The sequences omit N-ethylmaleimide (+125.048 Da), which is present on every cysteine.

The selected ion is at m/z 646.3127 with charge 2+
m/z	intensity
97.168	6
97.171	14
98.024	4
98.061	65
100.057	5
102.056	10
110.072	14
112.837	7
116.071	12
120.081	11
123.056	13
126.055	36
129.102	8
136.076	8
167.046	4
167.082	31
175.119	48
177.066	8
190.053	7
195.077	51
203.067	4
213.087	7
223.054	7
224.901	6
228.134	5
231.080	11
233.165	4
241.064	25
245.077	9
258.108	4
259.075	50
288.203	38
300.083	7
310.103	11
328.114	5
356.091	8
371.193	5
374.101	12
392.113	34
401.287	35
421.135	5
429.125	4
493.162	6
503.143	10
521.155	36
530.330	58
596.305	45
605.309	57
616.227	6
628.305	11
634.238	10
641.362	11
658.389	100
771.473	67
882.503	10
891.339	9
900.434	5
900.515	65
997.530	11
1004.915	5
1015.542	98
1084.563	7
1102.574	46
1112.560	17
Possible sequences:
1) [Acetyl]-M[Oxidation]SDELQEIIR	90%
Calculated mass: 1290.6126 Da; Precursor error: -1.3 ppm; Bonds covered: 9 of 9; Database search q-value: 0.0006; From protein: Vinculin (Vinc, O46037); Species: Drosophila melanogaster; Neutral mass: 1290.611 Da
Matched peaks: Imm-E 102.056, y1 175.119, b1 190.053, internal-SD 203.067, b2-CH4SO 213.087, internal-DE 245.077, internal-QE 258.108, b2-H2O 259.075, y2 288.203, b3-CH4SO 328.114, internal-ELQ 371.193, b3-H2O 374.101, b3 392.113, y3 401.287, a4 493.162, b4-H2O 503.143, b4 521.155, y4 530.330, b5-H2O 616.227, b5 634.238, y5-NH3 641.362, y5 658.389, y6 771.473, y7-H2O 882.503, b7 891.339, y7 900.515, y8-H2O 997.530, y8 1015.542, y9-H2O 1084.563, y9 1102.574

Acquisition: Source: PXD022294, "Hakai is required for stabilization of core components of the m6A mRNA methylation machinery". The sample was taken from Drosophila melanogaster. Experimental condition: strain: S2R+; material: cells; genotype: control knockdown (lacZ dsRNA). Peptides were generated by digestion with trypsin. MS instrument: Q Exactive Plus | fragmentation: HCD.